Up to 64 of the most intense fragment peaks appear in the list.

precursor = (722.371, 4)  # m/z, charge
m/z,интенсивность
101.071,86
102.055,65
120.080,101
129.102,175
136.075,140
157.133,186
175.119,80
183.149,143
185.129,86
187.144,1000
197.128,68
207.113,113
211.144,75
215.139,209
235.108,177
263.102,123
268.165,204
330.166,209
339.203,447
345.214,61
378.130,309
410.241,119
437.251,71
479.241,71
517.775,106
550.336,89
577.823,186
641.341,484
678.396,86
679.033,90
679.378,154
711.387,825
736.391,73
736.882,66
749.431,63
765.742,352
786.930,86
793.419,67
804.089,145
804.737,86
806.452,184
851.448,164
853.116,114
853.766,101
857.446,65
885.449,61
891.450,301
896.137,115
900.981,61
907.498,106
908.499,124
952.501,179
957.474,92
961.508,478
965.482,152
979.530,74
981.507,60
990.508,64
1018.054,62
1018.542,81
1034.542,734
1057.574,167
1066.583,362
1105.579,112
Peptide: TIDFDYPLPEELIADRPLPDRSASR, probability 0.90
Elemental formula: C128H200N34O42
Calculated monoisotopic mass: 2885.4559 Da
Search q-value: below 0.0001
Source protein: S-adenosylmethionine:tRNA ribosyltransferase-isomerase (queA, B2UQ15)
Organism: Akkermansia muciniphila
Precursor neutral mass: 2885.455 Da
Fragment ions: 175.119 is y1, 577.823 is y10++, 961.508 is y17++, 641.341 is y17+++, 1018.054 is y18++, 679.033 is y18+++, 1066.583 is y19++, 711.387 is y19+++, 765.742 is y20+++, 804.089 is y21+++, 891.450 is y23+++, 215.139 is b2, 330.166 is b3, 981.507 is y9-NH3, 952.501 is y17-H2O++, 1057.574 is y19-H2O++, 197.128 is b2-H2O, 187.144 is a2, 183.149 is int(PL-CO), 211.144 is int(PL), 235.108 is int(DF-CO), 263.102 is int(DF), 378.130 is int(DFD), 102.055 is imm. E, 120.080 is imm. F, 136.075 is imm. Y
Another precursor seems to contribute: AIDTLKLEGDEATGAQIVYR [z=3] - 185.129 is b2, 437.251 is y3, 550.336 is y4, 678.396 is y5, 749.431 is y6, 806.452 is y7, 907.498 is y8

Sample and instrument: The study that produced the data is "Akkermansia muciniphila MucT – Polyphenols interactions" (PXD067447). The biological source of the sample is Akkermansia muciniphila ATCC BAA-835. Sample details: strain: MucT (ATCC BAA-835); material: cells; medium: basal medium; treatment: vehicle control; time: 21 h. Digested with trypsin. Spectra from Orbitrap Exploris 480, fragmentation method HCD.